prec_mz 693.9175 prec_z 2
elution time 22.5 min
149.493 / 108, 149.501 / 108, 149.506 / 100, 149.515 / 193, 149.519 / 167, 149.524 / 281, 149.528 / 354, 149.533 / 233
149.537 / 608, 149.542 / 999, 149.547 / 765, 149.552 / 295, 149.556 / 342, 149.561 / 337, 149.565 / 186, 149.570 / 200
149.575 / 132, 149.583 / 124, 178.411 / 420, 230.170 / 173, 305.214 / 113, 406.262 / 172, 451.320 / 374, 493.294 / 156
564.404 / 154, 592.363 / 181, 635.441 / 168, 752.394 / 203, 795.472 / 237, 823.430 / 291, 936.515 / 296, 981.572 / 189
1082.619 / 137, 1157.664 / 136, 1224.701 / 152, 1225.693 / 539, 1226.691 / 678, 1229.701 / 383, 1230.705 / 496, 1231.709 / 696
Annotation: 451.320: y1+, 564.404: y2+, 635.441: y3+, 795.472: y4+, 981.572: y6+, 406.262: b1+, 493.294: b2+, 592.363: b3+, 752.394: b4+, 823.430: b5+, 936.515: b6+, 305.214: intact tag
Potential peptides: {"(tmtpro)-TSVC(cam)ALK(tmtpro)": "firm"}
Mods: a TMTpro tag on the N-terminus, carbamidomethylation on C4 and a TMTpro tag on K7
Elemental formula: C48[13C]14H109N11[15N]4O17S
Calculated monoisotopic mass: 1385.8198 Da
Matched intensity: 21%
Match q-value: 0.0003
Source protein: Guanine nucleotide-binding protein subunit beta-like protein 1 (GNB1L, Q9BYB4)
Location: 149-155
Protein's organism: Homo sapiens

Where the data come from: Origin (species): Homo sapiens. Experimental condition: strain: HCT116; material: cell lysate; extract: soluble fraction after 48-58 °C heat gradient; multiplexed treatments: water control, O-acetyl-ADP-ribose, ADP-ribose, nicotinamide, NAD, AMP (1 mM each). Digest: trypsin. Instrument = Orbitrap Fusion Lumos; fragmentation = HCD.